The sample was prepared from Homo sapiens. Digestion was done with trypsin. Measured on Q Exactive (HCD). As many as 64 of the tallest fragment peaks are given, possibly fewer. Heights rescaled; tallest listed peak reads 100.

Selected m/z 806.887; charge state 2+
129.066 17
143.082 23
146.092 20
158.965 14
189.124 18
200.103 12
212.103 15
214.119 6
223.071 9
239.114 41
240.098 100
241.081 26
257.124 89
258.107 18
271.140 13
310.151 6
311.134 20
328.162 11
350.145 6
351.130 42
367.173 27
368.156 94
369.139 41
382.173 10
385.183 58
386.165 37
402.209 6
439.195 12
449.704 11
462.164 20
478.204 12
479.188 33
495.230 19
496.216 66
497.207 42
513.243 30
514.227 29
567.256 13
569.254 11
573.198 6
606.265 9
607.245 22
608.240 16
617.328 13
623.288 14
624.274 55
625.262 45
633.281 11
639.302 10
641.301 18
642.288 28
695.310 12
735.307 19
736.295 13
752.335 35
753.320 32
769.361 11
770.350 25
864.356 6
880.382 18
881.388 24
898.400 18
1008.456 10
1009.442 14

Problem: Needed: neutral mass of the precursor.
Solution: 1611.759 Da, found by subtracting 1.00728 from the m/z and multiplying the difference by 2.

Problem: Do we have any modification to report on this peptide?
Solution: No modification to report.

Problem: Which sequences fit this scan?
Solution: {"QEQQQQQQQQAAAV": "very high"}

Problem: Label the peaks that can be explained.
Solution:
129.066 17 unassigned
143.082 23 int AA
146.092 20 unassigned
158.965 14 unassigned
189.124 18 y2
200.103 12 int QA
212.103 15 unassigned
214.119 6 int AAA
223.071 9 unassigned
239.114 41 unassigned
240.098 100 b2-H2O
241.081 26 b2-NH3
257.124 89 int QQ
258.107 18 b2
271.140 13 int QAA
310.151 6 unassigned
311.134 20 unassigned
328.162 11 int QQA
350.145 6 unassigned
351.130 42 unassigned
367.173 27 unassigned
368.156 94 b3-H2O
369.139 41 b3-NH3
382.173 10 unassigned
385.183 58 int QQQ
386.165 37 b3
402.209 6 unassigned
439.195 12 unassigned
449.704 11 unassigned
462.164 20 unassigned
478.204 12 unassigned
479.188 33 unassigned
495.230 19 unassigned
496.216 66 b4-H2O
497.207 42 b4-NH3
513.243 30 int QQQQ
514.227 29 b4
567.256 13 unassigned
569.254 11 unassigned
573.198 6 unassigned
606.265 9 unassigned
607.245 22 unassigned
608.240 16 unassigned
617.328 13 unassigned
623.288 14 unassigned
624.274 55 b5-H2O
625.262 45 b5-NH3
633.281 11 unassigned
639.302 10 unassigned
641.301 18 unassigned
642.288 28 b5
695.310 12 unassigned
735.307 19 unassigned
736.295 13 unassigned
752.335 35 b6-H2O
753.320 32 b6-NH3
769.361 11 unassigned
770.350 25 b6
864.356 6 unassigned
880.382 18 b7-H2O
881.388 24 b7-NH3
898.400 18 b7
1008.456 10 b8-H2O
1009.442 14 b8-NH3

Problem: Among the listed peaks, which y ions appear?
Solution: y2.

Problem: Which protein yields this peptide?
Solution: Bromodomain-containing protein 4 (BRD4, O60885), residues 1291 to 1304.

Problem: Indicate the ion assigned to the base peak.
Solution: m/z: 240.098 | Ion: b2-H2O | Description: the first 2 residues (QE), charge 1+ after loss of water

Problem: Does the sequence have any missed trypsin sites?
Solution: No, none.